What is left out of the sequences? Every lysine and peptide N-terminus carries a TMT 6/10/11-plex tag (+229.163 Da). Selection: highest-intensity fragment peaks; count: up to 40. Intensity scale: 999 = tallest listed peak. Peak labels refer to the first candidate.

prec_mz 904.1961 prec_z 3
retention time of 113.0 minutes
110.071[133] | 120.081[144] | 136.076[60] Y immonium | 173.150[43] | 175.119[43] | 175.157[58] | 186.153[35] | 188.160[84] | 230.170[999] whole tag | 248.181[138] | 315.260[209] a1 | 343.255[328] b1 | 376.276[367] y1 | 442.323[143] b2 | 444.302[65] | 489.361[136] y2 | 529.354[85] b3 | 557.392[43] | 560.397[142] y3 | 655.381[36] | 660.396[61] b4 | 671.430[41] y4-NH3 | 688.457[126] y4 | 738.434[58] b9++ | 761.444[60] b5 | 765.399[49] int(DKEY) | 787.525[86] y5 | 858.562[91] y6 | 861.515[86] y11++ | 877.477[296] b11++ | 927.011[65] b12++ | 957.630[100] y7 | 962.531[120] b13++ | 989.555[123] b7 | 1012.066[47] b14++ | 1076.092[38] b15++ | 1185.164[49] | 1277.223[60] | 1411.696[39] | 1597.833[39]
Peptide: IVSMTLDKEYDVAVQAIK (0.99)
Modifications: only the fixed ones
Molecular formula: C114[13C]12H211N24[15N]3O35S
Calculated monoisotopic mass: 2709.5595 Da
Error: +2.6 ppm
Intensity explained: 79%
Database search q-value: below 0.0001
Protein: Cohesin subunit SA-2 (STAG2, Q8N3U4)
Organism: Homo sapiens
Measured neutral mass: 2709.566 Da
Residues the ladder does not order: L6-D7, K8-E9, Y10-D11

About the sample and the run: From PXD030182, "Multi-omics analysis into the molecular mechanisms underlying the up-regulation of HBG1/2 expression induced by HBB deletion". The biological material was derived from Homo sapiens. The proteins had been digested by trypsin. The instrument in this experiment was LTQ Orbitrap; ions were fragmented by HCD.